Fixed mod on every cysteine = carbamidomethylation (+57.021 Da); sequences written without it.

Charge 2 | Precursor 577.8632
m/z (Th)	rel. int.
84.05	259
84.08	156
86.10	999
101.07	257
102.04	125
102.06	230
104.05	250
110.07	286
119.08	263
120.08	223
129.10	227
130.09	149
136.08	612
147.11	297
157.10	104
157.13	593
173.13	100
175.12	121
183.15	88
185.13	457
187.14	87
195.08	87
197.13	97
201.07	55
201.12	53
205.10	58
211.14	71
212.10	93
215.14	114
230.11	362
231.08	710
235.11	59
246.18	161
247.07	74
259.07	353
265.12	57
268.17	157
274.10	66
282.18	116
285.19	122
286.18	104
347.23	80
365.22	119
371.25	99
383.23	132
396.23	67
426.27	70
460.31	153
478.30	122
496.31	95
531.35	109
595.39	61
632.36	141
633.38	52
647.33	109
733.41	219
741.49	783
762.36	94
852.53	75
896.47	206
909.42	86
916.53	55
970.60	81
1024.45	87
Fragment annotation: imm(L/I) at 86.10, y7 at 741.49, a2 at 157.13, b2 at 185.13, y1 at 147.11, imm(Q-NH3) at 84.05, imm(Q) at 101.07, y1-H2O at 129.10, y2 at 246.18, b3-H2O at 268.17, imm(K-NH3) at 84.08, y4 at 460.31, y1-NH3 at 130.09, int(PIAT) at 383.23, int(PIA) at 282.18, y5 at 531.35, b3 at 286.18, y7 2+ at 371.25, int(PIATI) at 496.31, y9 at 970.60, y8-NH3 at 852.53, y8-H2O 2+ at 426.27, b4-H2O at 396.23
Assignment: ALTQPIATIVK (0.99)
Elemental formula: C53H95N13O15 | Monoisotopic mass: 1153.7071 Da | Mass error: +4.1 ppm | Neutral mass: 1153.712 Da | Stretches of unproven order: A1-L2, P5-I6, T8-I9

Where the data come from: Proteolysis was carried out with trypsin. Fragmentation | HCD.